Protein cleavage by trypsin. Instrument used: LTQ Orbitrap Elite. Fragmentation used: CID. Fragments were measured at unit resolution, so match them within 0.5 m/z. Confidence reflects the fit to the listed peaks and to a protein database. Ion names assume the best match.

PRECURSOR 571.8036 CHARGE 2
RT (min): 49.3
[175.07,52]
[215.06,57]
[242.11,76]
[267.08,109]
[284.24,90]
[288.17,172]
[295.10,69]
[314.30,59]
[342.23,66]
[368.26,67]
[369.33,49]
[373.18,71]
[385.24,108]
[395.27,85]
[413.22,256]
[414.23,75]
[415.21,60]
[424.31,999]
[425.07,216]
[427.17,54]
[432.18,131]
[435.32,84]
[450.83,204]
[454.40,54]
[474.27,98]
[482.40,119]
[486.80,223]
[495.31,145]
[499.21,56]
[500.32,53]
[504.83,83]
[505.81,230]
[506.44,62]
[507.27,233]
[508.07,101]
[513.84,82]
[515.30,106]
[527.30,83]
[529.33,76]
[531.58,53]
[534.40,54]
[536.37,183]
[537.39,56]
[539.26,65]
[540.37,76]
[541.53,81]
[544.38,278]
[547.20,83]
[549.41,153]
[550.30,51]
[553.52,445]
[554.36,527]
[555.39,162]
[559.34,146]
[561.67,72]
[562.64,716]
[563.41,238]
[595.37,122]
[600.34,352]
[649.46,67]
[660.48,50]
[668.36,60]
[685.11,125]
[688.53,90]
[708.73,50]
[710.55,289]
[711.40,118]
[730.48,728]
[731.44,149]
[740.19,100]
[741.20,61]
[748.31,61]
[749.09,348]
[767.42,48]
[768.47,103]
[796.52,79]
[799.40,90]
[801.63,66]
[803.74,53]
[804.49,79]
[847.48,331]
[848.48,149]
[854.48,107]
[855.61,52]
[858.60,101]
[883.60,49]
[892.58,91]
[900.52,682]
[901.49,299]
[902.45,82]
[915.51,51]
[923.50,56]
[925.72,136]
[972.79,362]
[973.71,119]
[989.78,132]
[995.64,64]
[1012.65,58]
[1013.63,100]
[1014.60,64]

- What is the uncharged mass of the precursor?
  The m/z less the proton mass (1.00728), all multiplied by 2, is 1141.593 Da.

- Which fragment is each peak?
  y6 (730.48); parent-H2O^2+ (562.64); y10 (972.79); b6 (413.22); y10^2+ (486.80); y11^2+ (536.37); y6 isotope (731.44); y10 isotope (973.71); b4-H2O (267.08); y8 (858.60); b6-H2O (395.27); y3 (435.32); b6 isotope (414.23); b5 (342.23); y7 (801.63); a5 (314.30); y4 (534.40); y1 (175.07); y9 (915.51)

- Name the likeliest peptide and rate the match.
  AVGGGAPVVMER
Match confidence: confident, 99%
Lower-ranked matches: -